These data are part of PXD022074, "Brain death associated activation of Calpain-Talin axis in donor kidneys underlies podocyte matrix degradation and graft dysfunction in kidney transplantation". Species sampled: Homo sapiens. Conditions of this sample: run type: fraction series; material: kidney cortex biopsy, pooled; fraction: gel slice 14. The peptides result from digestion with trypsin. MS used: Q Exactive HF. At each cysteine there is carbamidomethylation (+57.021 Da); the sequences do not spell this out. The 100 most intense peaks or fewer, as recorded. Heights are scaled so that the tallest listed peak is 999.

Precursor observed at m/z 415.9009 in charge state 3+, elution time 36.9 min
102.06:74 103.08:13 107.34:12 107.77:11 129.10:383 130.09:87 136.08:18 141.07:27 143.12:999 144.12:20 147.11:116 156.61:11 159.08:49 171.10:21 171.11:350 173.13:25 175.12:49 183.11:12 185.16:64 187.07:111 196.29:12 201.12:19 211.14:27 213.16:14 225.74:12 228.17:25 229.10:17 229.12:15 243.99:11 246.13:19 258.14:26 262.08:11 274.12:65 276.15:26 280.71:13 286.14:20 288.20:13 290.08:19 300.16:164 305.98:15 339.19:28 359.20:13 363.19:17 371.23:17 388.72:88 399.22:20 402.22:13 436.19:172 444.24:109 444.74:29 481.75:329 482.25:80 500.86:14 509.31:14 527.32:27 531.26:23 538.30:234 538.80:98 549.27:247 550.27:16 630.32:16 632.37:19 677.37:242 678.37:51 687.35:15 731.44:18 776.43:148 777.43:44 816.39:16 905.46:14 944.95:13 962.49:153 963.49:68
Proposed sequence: AVLGEVKLCEK
Estimated confidence: 99%
Modified residues: only the fixed ones
Molecular formula: C54H96N14O17S
Mass error: +0.8 ppm
Backbone bonds with an ion: 8 of 10
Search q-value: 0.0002
From protein: Elongation factor 1-gamma (EEF1G, P26641)
Order not fixed by the main ion series: A1-V2, G4-E5
Marked peaks: {"102.06": "E immonium", "129.10": "y(1)-H2O", "130.09": "y(1)-NH3", "143.12": "a(2)", "144.12": "a(2) isotope", "147.11": "y(1)", "159.08": "int(GE-CO)", "171.11": "b(2)", "185.16": "int(VL-CO)", "187.07": "int(GE)", "201.12": "int(EV-CO)", "213.16": "int(VL)", "228.17": "int(VK)", "229.12": "int(EV)", "246.13": "int(LC-CO)", "258.14": "y(2)-H2O", "274.12": "int(LC)", "276.15": "y(2)", "286.14": "int(GEV)", "290.08": "int(CE)", "300.16": "int(LGE)", "339.19": "y(5)++", "359.20": "y(9)+++", "388.72": "y(6)++", "399.22": "int(VLGE)", "436.19": "y(3)", "444.24": "y(7)-H2O++", "444.74": "y(7)-H2O++ isotope", "481.75": "y(8)++", "482.25": "y(8)++ isotope", "531.26": "y(4)-H2O", "538.30": "y(9)++", "538.80": "y(9)++ isotope", "549.27": "y(4)", "550.27": "y(4) isotope", "677.37": "y(5)", "678.37": "y(5) isotope", "776.43": "y(6)", "777.43": "y(6) isotope", "962.49": "y(8)", "963.49": "y(8) isotope"}